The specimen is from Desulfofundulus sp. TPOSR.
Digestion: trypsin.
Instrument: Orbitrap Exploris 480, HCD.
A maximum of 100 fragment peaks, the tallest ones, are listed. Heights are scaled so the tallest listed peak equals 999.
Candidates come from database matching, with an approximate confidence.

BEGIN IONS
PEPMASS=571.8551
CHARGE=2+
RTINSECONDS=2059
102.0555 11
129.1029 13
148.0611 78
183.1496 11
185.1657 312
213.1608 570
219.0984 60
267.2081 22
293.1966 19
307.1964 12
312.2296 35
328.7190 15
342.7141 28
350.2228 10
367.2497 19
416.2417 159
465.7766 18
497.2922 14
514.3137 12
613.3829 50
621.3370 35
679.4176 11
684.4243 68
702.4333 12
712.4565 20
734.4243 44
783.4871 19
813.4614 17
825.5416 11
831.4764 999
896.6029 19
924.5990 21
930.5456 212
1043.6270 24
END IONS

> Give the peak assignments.
immonium E 102.0555 | y1 148.0611 | a2 185.1657 | b2 213.1608 | y2 219.0984 | b3 312.2296 | PIR internal 367.2497 | y7²⁺ 416.2417 | y8²⁺ 465.7766 | PIRF internal 514.3137 | PIRFV internal 613.3829 | y5 621.3370 | PIRFVA internal 684.4243 | y6 734.4243 | y7-H2O 813.4614 | b7 825.5416 | y7 831.4764 | b8 924.5990 | y8 930.5456 | y9 1043.6270

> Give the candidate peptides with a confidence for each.
1) VLVPIRFVAE, probability 0.99

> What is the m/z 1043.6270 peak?
m/z 1043.6270 is labelled y9, which refers to the last 9 residues (LVPIRFVAE), charge 1+.

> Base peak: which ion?
The peak at m/z 831.4764 is assigned to y7, which represents the last 7 residues (PIRFVAE), charge 1+.

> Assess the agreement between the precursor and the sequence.
We calculate m/z 571.8502, so the error is +8.5 ppm.

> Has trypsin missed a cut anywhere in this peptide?
Uncut after R6; total 1.